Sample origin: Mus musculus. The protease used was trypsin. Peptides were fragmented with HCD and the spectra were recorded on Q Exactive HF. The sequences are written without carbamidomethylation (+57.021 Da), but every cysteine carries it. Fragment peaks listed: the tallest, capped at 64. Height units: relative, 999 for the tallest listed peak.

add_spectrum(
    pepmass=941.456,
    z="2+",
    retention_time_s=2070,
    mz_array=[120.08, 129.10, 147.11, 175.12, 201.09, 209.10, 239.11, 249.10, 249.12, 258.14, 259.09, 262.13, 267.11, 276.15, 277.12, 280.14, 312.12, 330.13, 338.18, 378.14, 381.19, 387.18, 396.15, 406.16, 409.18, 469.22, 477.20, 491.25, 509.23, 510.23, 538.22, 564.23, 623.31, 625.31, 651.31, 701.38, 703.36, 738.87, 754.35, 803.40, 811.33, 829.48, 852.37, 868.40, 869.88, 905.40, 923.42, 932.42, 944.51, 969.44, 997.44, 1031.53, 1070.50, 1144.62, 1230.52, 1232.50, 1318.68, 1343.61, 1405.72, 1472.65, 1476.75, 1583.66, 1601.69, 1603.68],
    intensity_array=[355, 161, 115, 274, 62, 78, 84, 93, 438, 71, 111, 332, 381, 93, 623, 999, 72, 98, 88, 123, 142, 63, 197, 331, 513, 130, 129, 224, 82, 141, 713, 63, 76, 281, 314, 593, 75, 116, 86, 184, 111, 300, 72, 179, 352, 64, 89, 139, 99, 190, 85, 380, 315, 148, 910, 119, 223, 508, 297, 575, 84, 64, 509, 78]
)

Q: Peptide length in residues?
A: Length: 17 residues.

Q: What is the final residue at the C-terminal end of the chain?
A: Lysine, i.e. K.

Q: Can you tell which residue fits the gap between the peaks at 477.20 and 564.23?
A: Gap: 87.03 | Match: serine (S) | Residue mass: 87.03

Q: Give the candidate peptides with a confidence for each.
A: FEEASSSLSDKPLSQEK
Probability: 0.99
Runners-up: none in contention

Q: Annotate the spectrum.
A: 277.12 b2, 701.38 y6, 249.12 a2, 1031.53 y9, 120.08 imm. F, 406.16 b3, 829.48 y7, 1405.72 y13, 491.25 y4, 1318.68 y12, 803.40 y15(2+), 868.40 b16(2+), 129.10 y1-H2O, 1144.62 y10, 477.20 b4, 738.87 y14(2+), 147.11 y1, 944.51 y8, 330.13 EEA internal, 276.15 y2, 1476.75 y14, 703.36 y13(2+), 312.12 EEA-H2O internal, 258.14 y2-H2O, 564.23 b5, 387.18 y3-NH3